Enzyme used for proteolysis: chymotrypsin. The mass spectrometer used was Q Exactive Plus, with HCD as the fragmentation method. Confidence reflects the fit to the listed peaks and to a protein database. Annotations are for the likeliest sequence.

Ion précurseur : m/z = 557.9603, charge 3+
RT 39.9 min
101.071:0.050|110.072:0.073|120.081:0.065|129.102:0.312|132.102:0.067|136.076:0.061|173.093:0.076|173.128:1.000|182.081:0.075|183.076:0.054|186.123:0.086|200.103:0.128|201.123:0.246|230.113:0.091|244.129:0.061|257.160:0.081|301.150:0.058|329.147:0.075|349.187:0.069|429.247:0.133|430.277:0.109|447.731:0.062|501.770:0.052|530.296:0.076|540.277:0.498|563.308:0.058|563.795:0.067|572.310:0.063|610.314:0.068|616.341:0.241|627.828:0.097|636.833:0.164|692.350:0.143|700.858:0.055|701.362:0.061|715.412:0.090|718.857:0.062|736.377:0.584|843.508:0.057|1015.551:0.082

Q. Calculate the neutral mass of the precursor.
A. First m/z − 1.00728, then × 3: 1670.859 Da.

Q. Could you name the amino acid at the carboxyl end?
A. Leucine or isoleucine, written L/I.

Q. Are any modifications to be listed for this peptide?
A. Modifications to report: none.

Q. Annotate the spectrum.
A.
a2	173.128
y14++	736.377
b2	201.123
y6	616.341
y12++	636.833
y13-NH3++	692.350
internal AQ	200.103
y4	430.277
y12-H2O++	627.828
y7	715.412
y10	1015.551
internal AQE	329.147
y11-NH3++	563.795
y1	132.102
y11++	572.310
internal DK	244.129
y13++ M+1	701.362
internal GDK	301.150
y11-H2O++	563.308
y8	843.508
y13++	700.858
Imm-Q	101.071

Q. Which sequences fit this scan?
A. SIAQEQGDKVGEARAL
Est. probability: 99%

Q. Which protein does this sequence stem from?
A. G-protein-signaling modulator 1 (GPSM1, Q86YR5), residues 134 to 149.